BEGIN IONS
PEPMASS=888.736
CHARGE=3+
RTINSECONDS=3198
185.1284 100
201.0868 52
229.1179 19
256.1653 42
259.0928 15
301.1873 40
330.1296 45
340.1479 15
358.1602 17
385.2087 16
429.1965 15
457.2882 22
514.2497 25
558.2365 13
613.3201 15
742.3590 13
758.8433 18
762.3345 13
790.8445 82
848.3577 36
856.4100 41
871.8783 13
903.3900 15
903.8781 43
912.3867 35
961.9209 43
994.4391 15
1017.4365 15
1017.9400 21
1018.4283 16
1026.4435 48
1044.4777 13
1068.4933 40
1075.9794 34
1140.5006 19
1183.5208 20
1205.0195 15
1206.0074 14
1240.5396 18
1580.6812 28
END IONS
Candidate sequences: {"ALAEEVEVQDGPNEDGEM(ox)FMRPGK": "moderate", "ALAEEVEVQDGPNEDGEMFM(ox)RPGK": "very low"}
Species: Bos taurus
Peak assignments (top candidate): 185.1284 (b2); 790.8445 (y14(2+)); 201.0868 (AE internal); 1026.4435 (y18(2+)); 330.1296 (AEE internal); 903.8781 (y16-17(2+)); 961.9209 (y17(2+)); 256.1653 (b3); 301.1873 (y3); 1068.4933 (y9); 848.3577 (y15(2+)); 912.3867 (y16(2+)); 1075.9794 (y19(2+)); 1580.6812 (y14); 514.2497 (b5); 457.2882 (y4); 1017.9400 (y18-18(2+)+i); 1183.5208 (y10); 229.1179 (EV internal); 1140.5006 (y20(2+)); 1240.5396 (y22(2+)); 758.8433 (y14-64(2+)); 358.1602 (EEV internal); 385.2087 (b4); 1205.0195 (y21(2+)); 340.1479 (EEV-18 internal); 259.0928 (EE internal); 1017.4365 (y18-18(2+)); 429.1965 (AEEV internal); 994.4391 (y8-17); 903.3900 (y16-18(2+)); 613.3201 (b6); 762.3345 (y13(2+)); 742.3590 (b7)

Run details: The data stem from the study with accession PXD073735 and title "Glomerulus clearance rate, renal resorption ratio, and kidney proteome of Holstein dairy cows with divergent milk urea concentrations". Origin (species): Bos taurus. Experimental condition: strain: German Holstein; material: kidney cortex and medulla; medium: total mixed ration, 15% crude protein. Digest: trypsin. The mass spectrometer was Q Exactive HF.